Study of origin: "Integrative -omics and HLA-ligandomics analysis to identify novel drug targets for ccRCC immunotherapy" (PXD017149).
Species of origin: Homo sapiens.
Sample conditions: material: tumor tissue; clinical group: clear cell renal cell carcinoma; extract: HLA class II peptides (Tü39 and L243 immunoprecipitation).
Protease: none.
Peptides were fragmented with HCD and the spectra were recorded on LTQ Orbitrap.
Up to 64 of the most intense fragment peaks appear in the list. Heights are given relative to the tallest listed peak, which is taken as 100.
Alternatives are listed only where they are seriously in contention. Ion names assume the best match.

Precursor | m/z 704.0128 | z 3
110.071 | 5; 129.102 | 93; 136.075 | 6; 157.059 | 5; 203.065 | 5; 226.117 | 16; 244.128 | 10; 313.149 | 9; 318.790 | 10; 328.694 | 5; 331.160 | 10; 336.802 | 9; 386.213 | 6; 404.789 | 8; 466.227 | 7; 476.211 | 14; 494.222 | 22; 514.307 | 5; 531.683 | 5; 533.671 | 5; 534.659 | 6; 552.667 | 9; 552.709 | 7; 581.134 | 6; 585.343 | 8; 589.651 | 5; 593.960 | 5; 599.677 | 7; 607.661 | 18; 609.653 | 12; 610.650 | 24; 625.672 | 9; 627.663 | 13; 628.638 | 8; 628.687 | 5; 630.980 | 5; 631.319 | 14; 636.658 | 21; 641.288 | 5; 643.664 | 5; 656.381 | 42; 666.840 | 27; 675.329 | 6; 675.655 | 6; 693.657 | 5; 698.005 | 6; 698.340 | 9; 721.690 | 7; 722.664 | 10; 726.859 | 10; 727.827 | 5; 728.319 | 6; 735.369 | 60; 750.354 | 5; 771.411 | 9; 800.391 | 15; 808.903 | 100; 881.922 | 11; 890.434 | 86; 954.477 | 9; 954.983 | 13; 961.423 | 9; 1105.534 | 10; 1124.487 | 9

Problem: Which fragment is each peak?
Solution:
386.213 y4
514.307 y5 +K
585.343 y6 +A
656.381 y7 +A
328.694 y7++
771.411 y8 +D
1105.534 y11 +GNY
631.319 y12++ +R
666.840 y13++ +A
735.369 y14++ +H
808.903 y15++ +F
890.434 y16++ +Y
593.960 y16+++
954.477 y17++ +K
636.658 y17+++
203.065 b2 +SD
331.160 b3 +K
494.222 b4 +Y
641.288 b5 +F
727.827 b12++
726.859 y14-NH3++
800.391 y15-NH3++
881.922 y16-NH3++
313.149 b3-H2O
476.211 b4-H2O
466.227 a4
698.005 prec-H2O+++
698.340 prec-NH3+++
244.128 int DK
110.071 immonium H
136.075 immonium Y
954.983 y17++ 13C

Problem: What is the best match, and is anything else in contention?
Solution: SDKYFHARGNYDAAKRGPG
ID confidence: 99%
Also possible: none